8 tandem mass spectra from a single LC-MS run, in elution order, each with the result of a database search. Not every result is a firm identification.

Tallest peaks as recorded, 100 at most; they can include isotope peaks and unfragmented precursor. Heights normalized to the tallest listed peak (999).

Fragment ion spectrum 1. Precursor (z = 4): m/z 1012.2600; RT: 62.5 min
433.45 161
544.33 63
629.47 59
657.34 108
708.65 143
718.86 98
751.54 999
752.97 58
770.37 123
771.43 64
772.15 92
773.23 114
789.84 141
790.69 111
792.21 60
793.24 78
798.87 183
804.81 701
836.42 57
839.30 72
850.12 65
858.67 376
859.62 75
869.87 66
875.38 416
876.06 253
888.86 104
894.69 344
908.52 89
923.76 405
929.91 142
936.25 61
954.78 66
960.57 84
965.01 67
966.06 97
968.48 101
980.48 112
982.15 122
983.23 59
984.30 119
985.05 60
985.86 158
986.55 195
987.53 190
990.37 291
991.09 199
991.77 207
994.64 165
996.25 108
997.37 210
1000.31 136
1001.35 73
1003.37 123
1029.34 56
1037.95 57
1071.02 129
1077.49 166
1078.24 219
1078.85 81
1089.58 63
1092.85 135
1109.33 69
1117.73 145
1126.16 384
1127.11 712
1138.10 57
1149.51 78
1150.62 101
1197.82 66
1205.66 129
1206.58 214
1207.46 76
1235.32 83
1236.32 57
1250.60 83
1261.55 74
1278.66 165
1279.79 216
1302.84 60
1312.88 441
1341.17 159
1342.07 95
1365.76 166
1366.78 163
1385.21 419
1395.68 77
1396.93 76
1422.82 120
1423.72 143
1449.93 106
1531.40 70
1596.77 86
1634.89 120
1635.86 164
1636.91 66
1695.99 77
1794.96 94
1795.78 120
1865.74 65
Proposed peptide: [+229.1629]-LNSLLSEYESGPDC[+57.0215]PPQNVHYRPINVNSSDGK[+229.1629] via the M+1 peak
Probability: 0.95
Other possibilities: nothing close
Modified residues: a TMT 6/10/11-plex tag on the N-terminus, carbamidomethylation on C14 and a TMT 6/10/11-plex tag on K32
Residues the ladder does not order: L1-S3, S6-E7, P12-D13, N18-V19, H20-Y21, R22-V26, N27-D30, G31-K32
Peak assignments:
- 433.45: y2
- 544.33: b3
- 629.47: a4
- 657.34: b4
- 708.65: y11(2+)
- 718.86: y17(3+)
- 770.37: b5
- 771.43: b5+i
- 804.81: y19(3+)
- 836.42: y6
- 858.67: y13(2+)
- 875.38: y21(3+)
- 965.01: y15(2+)
- 968.48: b7-H2O
- 986.55: b7
- 1029.34: y16(2+)
- 1077.49: y17(2+)
- 1092.85: y27(3+)
- 1126.16: y18(2+)
- 1149.51: b8
- 1206.58: y19(2+)
- 1261.55: b9-NH3
- 1278.66: b9
- 1365.76: b10
- 1366.78: b10+i
- 1422.82: b11
- 1634.89: b13
- 1794.96: y30(2+) or b14

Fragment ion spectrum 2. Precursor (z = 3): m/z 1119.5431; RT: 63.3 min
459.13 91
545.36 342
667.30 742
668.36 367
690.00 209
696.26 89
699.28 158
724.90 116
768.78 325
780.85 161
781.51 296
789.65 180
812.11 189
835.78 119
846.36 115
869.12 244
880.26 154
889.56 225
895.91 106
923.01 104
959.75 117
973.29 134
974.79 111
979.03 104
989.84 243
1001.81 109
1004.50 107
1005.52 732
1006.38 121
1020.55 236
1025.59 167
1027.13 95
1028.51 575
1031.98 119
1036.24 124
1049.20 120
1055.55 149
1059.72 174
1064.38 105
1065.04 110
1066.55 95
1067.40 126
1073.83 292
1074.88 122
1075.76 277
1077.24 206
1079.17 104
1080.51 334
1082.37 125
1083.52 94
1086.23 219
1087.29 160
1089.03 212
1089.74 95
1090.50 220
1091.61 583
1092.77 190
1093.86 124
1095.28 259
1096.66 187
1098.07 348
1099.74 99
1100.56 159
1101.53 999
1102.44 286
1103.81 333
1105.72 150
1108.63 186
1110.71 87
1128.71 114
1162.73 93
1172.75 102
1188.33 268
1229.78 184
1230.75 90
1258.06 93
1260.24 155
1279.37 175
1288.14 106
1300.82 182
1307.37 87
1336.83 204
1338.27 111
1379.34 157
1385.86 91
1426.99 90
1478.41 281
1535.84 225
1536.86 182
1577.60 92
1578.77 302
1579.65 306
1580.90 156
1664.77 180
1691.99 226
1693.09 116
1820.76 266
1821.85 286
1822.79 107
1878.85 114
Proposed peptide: [+229.1629]-TENQSFQDQASILEGPQNGWNDPPALNR via the M+1 peak
Probability: 0.55
Other possibilities: [+229.1629]-TENQSFQDQASILEGPQNGWN[+0.9840]DPPALNR, 0.10
A deamidated peptide is hard to tell from a heavier isotope of the unmodified one.
Peak assignments for the leading candidate:
- 667.30: y6
- 668.36: y6+i
- 768.78: y14(2+)
- 889.56: y16(2+)
- 979.03: b16-H2O(2+)
- 1064.38: b7
- 1082.37: y9
- 1083.52: y9+i
- 1089.03: y20(2+)
- 1307.37: b9
- 1535.84: y14
- 1536.86: y14+i
- 1578.77: b12
- 1579.65: b12+i
- 1664.77: y15
- 1820.76: b14
- 1821.85: b14+i

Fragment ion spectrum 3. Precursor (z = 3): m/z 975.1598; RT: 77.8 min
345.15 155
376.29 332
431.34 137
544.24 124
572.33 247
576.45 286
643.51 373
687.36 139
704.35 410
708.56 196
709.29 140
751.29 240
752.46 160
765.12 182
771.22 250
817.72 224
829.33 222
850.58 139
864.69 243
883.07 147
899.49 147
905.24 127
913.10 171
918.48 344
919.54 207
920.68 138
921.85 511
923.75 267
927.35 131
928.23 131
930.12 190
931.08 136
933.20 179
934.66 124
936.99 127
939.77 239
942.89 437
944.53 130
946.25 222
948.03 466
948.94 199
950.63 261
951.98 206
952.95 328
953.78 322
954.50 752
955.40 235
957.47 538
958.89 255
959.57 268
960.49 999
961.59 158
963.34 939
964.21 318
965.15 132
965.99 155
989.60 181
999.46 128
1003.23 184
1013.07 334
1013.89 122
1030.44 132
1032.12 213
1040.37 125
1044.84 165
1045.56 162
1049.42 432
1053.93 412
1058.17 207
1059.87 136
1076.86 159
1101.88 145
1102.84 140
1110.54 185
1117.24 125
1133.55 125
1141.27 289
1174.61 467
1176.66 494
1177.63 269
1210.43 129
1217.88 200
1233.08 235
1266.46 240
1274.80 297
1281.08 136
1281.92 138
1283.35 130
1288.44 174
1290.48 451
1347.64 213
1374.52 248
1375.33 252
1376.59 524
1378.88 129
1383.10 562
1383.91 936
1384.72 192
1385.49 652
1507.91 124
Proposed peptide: none found

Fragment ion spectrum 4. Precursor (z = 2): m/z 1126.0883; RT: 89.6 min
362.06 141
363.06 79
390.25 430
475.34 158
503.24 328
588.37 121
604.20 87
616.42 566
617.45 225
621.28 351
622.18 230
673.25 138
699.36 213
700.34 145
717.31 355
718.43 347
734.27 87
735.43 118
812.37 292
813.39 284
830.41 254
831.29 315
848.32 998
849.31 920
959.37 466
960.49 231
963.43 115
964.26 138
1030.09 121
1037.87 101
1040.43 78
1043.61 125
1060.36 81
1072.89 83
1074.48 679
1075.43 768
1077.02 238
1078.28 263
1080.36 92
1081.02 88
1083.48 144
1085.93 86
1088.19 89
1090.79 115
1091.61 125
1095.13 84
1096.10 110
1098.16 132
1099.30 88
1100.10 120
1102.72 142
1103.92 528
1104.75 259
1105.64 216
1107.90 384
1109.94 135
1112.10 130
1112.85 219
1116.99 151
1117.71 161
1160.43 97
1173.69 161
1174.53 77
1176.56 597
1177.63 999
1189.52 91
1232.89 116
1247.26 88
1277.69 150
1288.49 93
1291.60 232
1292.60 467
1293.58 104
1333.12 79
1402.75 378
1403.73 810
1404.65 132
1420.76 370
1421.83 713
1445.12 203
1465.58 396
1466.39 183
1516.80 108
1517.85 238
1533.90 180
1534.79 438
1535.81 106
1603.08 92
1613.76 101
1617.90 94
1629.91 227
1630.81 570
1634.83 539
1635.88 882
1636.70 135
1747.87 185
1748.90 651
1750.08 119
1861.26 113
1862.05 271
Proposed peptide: [+229.1629]-C[+57.0215]IITIEDVN[+0.9840]DNLPTFTR
Probability: 0.45
Other possibilities: [+229.1629]-C[+57.0215]IITIEDVNDNLPTFTR via the M+1 peak, 0.30; [+229.1629]-C[+57.0215]IITIEDVNDN[+0.9840]LPTFTR, 0.15
A deamidated peptide is hard to tell from a heavier isotope of the unmodified one.
Peak assignments for the leading candidate:
- 390.25: b1
- 475.34: a2
- 503.24: b2
- 588.37: a3
- 616.42: b3
- 617.45: b3+i
- 621.28: y5
- 699.36: b4-H2O
- 717.31: b4
- 830.41: b5 or y7-H2O
- 848.32: y7
- 963.43: y8
- 1074.48: b7
- 1116.99: prec-H2O(2+)
- 1173.69: b8
- 1174.53: b8+i
- 1177.63: y10
- 1292.60: y11
- 1293.58: y11+i
- 1403.73: b10
- 1421.83: y12
- 1516.80: y13-H2O
- 1517.85: b11
- 1534.79: y13
- 1535.81: y13+i
- 1613.76: b12-NH3
- 1630.81: b12
- 1635.88: y14
- 1636.70: y14+i
- 1748.90: y15
- 1750.08: y15+i
- 1862.05: y16

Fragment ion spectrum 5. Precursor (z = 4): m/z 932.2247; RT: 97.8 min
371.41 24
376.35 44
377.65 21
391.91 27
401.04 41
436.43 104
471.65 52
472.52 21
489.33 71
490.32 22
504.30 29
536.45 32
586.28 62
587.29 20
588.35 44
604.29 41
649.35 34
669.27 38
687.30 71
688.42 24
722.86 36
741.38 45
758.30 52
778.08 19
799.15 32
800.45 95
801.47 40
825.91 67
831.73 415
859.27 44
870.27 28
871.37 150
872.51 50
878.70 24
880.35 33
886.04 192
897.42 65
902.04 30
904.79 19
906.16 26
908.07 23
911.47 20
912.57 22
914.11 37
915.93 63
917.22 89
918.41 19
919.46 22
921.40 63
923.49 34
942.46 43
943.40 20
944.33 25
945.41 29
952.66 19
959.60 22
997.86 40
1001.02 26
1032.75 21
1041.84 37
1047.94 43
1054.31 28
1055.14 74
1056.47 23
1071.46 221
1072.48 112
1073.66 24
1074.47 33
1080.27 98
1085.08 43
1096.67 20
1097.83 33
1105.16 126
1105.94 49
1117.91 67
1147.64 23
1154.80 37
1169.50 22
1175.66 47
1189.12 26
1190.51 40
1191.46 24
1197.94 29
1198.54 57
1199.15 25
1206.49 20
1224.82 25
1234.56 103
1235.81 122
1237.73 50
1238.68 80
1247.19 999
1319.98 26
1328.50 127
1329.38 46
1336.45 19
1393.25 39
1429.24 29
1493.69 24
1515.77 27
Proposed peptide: unidentified

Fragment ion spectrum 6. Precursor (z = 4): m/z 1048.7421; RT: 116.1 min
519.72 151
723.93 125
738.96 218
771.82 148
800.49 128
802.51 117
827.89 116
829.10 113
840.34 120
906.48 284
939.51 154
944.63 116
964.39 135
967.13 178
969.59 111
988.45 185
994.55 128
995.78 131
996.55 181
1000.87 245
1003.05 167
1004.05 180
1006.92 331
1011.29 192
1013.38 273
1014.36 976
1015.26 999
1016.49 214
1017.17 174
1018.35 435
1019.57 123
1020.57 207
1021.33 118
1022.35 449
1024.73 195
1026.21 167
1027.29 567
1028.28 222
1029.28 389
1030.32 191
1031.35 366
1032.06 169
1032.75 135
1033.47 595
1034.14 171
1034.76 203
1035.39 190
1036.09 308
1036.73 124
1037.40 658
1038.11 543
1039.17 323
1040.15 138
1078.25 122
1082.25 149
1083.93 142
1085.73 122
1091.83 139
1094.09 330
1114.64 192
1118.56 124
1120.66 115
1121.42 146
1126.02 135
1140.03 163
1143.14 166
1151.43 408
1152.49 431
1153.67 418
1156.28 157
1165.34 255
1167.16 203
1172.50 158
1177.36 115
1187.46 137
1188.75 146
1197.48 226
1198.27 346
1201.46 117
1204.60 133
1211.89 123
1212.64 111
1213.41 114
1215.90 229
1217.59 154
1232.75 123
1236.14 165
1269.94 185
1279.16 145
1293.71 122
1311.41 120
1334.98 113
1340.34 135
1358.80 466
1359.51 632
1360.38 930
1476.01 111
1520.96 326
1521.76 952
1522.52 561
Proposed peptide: no peptide assigned

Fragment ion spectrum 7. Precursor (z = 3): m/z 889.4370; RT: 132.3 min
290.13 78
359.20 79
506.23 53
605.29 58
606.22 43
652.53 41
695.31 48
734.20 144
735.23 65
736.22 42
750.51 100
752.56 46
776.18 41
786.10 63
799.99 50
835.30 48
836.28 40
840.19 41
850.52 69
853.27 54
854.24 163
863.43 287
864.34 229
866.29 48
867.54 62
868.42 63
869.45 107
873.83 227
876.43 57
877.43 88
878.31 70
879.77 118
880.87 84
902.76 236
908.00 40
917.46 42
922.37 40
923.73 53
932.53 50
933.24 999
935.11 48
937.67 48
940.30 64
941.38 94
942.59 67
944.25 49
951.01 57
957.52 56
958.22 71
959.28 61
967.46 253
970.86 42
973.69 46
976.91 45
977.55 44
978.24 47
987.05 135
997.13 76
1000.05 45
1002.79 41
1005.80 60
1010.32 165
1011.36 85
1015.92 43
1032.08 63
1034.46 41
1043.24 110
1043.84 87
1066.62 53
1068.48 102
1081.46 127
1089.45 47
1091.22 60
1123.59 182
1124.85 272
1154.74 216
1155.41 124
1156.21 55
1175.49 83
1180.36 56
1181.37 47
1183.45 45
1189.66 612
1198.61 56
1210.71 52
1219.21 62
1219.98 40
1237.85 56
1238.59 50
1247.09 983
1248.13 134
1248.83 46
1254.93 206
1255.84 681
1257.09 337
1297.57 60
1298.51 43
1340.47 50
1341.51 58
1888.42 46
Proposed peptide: none found

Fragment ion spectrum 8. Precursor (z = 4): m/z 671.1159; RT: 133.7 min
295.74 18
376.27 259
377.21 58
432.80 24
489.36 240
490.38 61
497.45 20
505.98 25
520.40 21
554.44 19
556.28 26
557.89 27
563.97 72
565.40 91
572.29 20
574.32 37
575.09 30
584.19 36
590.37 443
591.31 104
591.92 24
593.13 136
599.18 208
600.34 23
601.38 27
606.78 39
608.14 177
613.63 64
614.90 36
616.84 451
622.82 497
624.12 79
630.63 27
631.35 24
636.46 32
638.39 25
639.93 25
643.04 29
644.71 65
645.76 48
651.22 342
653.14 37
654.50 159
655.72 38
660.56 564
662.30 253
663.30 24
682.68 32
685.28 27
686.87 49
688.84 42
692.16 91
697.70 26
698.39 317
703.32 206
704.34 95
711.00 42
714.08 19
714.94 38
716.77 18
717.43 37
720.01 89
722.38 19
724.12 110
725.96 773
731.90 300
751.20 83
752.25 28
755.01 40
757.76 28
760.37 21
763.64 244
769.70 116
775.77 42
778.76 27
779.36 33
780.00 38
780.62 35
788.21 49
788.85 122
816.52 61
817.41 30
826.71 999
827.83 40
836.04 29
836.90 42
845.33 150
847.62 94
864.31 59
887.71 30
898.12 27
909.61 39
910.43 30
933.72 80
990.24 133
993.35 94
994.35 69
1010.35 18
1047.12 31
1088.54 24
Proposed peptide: not identified

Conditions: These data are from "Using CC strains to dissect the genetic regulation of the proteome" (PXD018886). Species sampled: Mus musculus. The proteins had been digested by trypsin. Fragment spectra were generated by CID and measured on Orbitrap Fusion Lumos. Fragment masses are of low resolution, good to about 0.5 m/z.